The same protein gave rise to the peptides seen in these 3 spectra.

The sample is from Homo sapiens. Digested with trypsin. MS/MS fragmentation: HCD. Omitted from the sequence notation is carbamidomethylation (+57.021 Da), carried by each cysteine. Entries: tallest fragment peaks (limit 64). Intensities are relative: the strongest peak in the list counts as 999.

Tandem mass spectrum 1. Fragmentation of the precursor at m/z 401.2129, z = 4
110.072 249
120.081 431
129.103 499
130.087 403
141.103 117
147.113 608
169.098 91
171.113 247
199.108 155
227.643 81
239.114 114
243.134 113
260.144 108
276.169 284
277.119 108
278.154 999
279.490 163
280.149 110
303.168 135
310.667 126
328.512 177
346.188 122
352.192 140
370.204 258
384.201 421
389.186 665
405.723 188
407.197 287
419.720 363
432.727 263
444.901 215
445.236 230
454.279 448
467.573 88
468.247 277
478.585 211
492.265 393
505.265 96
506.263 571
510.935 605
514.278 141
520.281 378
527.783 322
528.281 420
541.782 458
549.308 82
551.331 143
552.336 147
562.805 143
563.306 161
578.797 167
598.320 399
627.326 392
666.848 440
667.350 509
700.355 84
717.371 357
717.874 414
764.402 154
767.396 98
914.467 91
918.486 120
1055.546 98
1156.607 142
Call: APTHQRFPFLEMK (near certain)
Ion assignments:
| m/z | ion |
|---|---|
| 147.11 | y1 |
| 278.15 | y2 |
| 520.28 | y4 |
| 667.35 | y5 |
| 764.40 | y6 |
| 666.85 | y10^2+ |
| 444.90 | y10^3+ |
| 717.37 | y11^2+ |
| 478.59 | y11^3+ |
| 510.94 | y12^3+ |
| 169.10 | b2 |
| 346.19 | b6^2+ |
| 419.72 | b7^2+ |
| 280.15 | b7^3+ |
| 468.25 | b8^2+ |
| 541.78 | b9^2+ |
| 598.32 | b10^2+ |
| 129.10 | y1-H2O |
| 130.09 | y1-NH3 |
| 260.14 | y2-H2O |
| 389.19 | y3-H2O |
| 141.10 | a2 |
| 171.11 | int PT-CO |
| 199.11 | int PT |
| 239.11 | int TH |
| 243.13 | int LE |
| 767.40 | int PTHQRF |
| 110.07 | immonium H |
| 120.08 | immonium F |
| 445.24 | y10^3+ 13C |
| 717.87 | y11^2+ 13C |

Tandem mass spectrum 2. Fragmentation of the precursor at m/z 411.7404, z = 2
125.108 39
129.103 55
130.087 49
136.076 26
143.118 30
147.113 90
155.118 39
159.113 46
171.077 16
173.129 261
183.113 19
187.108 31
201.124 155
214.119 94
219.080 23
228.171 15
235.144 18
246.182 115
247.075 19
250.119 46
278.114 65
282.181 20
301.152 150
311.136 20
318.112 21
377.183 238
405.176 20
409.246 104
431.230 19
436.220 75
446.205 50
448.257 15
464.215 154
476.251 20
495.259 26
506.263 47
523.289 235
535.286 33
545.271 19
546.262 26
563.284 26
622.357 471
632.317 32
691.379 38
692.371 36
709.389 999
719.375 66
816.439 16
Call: LSVNYVK (near certain)
Ion assignments:
| m/z | ion |
|---|---|
| 147.11 | y1 |
| 246.18 | y2 |
| 409.25 | y3 |
| 523.29 | y4 |
| 622.36 | y5 |
| 709.39 | y6 |
| 201.12 | b2 |
| 129.10 | y1-H2O |
| 130.09 | y1-NH3 |
| 228.17 | y2-H2O |
| 506.26 | y4-NH3 |
| 691.38 | y6-H2O |
| 183.11 | b2-H2O |
| 282.18 | b3-H2O |
| 173.13 | a2 |
| 159.11 | int SV-CO |
| 187.11 | int SV |
| 214.12 | int VN |
| 250.12 | int NY-CO |
| 278.11 | int NY |
| 301.15 | int SVN |
| 377.18 | int VNY |
| 464.22 | int SVNY |
| 476.25 | int VNYV |
| 136.08 | immonium Y |

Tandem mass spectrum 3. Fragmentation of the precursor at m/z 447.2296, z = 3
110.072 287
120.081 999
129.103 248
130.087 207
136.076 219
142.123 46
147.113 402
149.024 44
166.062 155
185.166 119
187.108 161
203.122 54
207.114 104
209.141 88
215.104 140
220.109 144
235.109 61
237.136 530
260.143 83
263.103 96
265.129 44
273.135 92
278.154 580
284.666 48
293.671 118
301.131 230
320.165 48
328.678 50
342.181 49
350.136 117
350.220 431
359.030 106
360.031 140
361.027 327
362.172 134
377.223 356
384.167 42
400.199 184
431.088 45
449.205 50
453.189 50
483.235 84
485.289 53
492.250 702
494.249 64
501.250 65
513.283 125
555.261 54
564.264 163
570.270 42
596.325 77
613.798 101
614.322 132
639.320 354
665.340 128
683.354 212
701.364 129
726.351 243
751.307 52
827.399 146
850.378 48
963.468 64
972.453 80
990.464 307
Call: IVHYTSFDVMK (near certain)
Ion assignments:
| m/z | ion |
|---|---|
| 147.11 | y1 |
| 278.15 | y2 |
| 377.22 | y3 |
| 492.25 | y4 |
| 639.32 | y5 |
| 320.17 | y5^2+ |
| 726.35 | y6 |
| 827.40 | y7 |
| 990.46 | y8 |
| 564.26 | y9^2+ |
| 613.80 | y10^2+ |
| 350.22 | b3 |
| 513.28 | b4 |
| 701.36 | b6 |
| 963.47 | b8 |
| 129.10 | y1-H2O |
| 130.09 | y1-NH3 |
| 260.14 | y2-H2O |
| 972.45 | y8-H2O |
| 555.26 | y9-H2O^2+ |
| 596.33 | b5-H2O |
| 683.35 | b6-H2O |
| 342.18 | b6-H2O^2+ |
| 185.17 | a2 |
| 485.29 | a4 |
| 187.11 | int DV-CO |
| 207.11 | int SF-CO |
| 209.14 | int VH-CO |
| 215.10 | int DV |
| 235.11 | int SF |
| 237.14 | int VH |
| 263.10 | int FD |
| 273.14 | int HY-CO |
| 301.13 | int HY |
| 350.14 | int SFD |
| 362.17 | int FDV |
| 400.20 | int VHY |
| 449.21 | int SFDV |
| 501.25 | int VHYT |
| 110.07 | immonium H |
| 120.08 | immonium F |
| 136.08 | immonium Y |

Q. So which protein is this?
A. Sulfotransferase 1C4 (SULT1C4, O75897).

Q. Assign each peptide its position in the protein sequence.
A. LSVNYVK (17-23), APTHQRFPFLEMK (80-92), IVHYTSFDVMK (230-240).

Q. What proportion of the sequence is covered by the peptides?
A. Sequence coverage: 31/302 residues, 10%.